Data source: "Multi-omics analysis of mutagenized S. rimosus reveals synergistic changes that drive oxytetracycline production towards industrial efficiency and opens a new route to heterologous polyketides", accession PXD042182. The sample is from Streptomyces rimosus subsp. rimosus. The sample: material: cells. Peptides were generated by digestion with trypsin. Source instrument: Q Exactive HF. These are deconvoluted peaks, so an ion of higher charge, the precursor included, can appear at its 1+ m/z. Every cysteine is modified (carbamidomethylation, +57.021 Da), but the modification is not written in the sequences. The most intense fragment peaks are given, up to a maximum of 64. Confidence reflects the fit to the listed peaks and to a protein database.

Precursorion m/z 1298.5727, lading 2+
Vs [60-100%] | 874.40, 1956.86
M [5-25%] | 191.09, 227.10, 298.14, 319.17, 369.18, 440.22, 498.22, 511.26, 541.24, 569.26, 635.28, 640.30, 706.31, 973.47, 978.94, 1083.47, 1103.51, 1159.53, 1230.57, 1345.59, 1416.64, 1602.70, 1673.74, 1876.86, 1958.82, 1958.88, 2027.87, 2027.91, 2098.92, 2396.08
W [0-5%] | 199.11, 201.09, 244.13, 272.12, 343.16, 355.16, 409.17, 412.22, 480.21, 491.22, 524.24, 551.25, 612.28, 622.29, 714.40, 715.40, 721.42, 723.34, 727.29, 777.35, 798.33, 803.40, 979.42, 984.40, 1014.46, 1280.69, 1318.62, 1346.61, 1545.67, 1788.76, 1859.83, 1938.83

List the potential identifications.
AEPEAAAPADAGEADAGEVPAAGSGDSGR - 99%

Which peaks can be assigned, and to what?
y22	1956.86
y10	874.40
b3	298.14
y19	1673.74
y14	1230.57
b7	640.30
b6	569.26
y18	1602.70
internal-PEAAA	440.22
y11	973.47
y3	319.17
internal-PEAA	369.18
y16	1416.64
y27	2396.08
y13	1159.53
internal-EP	227.10
y7	635.28
y24	2098.92
y23	2027.87
y8	706.31
b5	498.22
y22++	978.94
y15	1345.59
b5-H2O	480.21
y20	1788.76
b6-H2O	551.25
internal-EAAA	343.16
b2	201.09
y22-H2O	1938.83
y5	491.22
internal-APAD	355.16
internal-EP-CO	199.11
b7-H2O	622.29
y9	777.35
y17	1545.67
y21	1859.83
internal-EAA	272.12
y23++	1014.46
b4-H2O	409.17

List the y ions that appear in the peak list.
y3, y5, y7, y8, y9, y10, y11, y13, y14, y15, y16, y17, y18, y19, y20, y21, y22, y23, y24 and y27.

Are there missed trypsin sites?
No missed cleavages.